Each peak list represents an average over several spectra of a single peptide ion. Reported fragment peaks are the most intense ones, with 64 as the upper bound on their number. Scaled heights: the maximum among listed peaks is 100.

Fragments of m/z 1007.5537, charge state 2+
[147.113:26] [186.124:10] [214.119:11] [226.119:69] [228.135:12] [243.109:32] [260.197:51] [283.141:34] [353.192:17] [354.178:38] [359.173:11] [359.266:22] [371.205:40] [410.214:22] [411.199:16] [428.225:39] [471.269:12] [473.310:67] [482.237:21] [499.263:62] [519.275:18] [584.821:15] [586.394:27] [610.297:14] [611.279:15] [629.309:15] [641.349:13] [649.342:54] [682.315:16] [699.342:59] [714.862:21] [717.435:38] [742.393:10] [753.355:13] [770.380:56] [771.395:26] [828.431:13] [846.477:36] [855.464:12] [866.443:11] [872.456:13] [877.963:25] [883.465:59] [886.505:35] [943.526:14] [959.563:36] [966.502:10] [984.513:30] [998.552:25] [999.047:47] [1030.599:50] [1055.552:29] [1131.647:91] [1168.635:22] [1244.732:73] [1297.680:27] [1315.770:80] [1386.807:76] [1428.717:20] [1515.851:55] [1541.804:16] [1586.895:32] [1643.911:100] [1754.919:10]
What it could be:
#1 AGNKGAEAALTALEMINVLK (confidence 0.99)
Molecular formula: C87H152N24O28S
Monoisotopic mass: 2013.0929 Da
Bonds covered: 18 of 19
Protein: 6,7-dimethyl-8-ribityllumazine synthase (ribE, P61714)
Stretches of unproven order: A1-G2
What each peak is:
| m/z | ion |
|---|---|
| 1643.91 | y16+ |
| 1131.65 | y10+ |
| 1315.77 | y12+ |
| 1386.81 | y13+ |
| 1244.73 | y11+ |
| 473.31 | y4+ |
| 499.26 | b6+ |
| 699.34 | b8+ |
| 883.47 | b10+ |
| 770.38 | b9+ |
| 1515.85 | y14+ |
| 649.34 | b14++ |
| 260.20 | y2+ |
| 1030.60 | y9+ |
| 999.05 | p-NH3++ |
| 371.21 | b4+ |
| 428.23 | b5+ |
| 717.44 | y6+ |
| 354.18 | b4-NH3+ |
| 846.48 | y7+ |
| 959.56 | y8+ |
| 886.51 | y17++ |
| 243.11 | b3+ |
| 1586.90 | y15+ |
| 984.51 | b11+ |
| 1055.55 | b12+ |
| 586.39 | y5+ |
| 1297.68 | b14+ |
| 771.40 | b9+ isotope |
| 147.11 | y1+ |
| 998.55 | p-H2O++ |
| 877.96 | b18++ |
| 410.21 | b5-H2O+ |
| 1168.64 | b13+ |
| 359.27 | y3+ |
| 482.24 | b6-NH3+ |
| 714.86 | b15++ |
| 1428.72 | b15+ |
| 519.28 | b12-H2O++ |
| 353.19 | b4-H2O+ |
| 411.20 | b5-NH3+ |
| 682.32 | b8-NH3+ |
| 1541.80 | b16+ |
| 584.82 | b13++ |
| 611.28 | b7-NH3+ |
| 610.30 | b7-H2O+ |
| 943.53 | y18++ |
| 828.43 | b17++ |
| 753.36 | b9-NH3+ |
| 855.46 | a10+ |
| 228.14 | internal IN |
| 471.27 | a6+ |
| 359.17 | internal MIN |
| 214.12 | internal NV |
| 866.44 | b10-NH3+ |
| 742.39 | a9+ |
| 1754.92 | b18+ |
| 966.50 | b11-H2O+ |
| 186.12 | internal KG |

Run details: Taxon: Escherichia coli. Fragmentation type: HCD.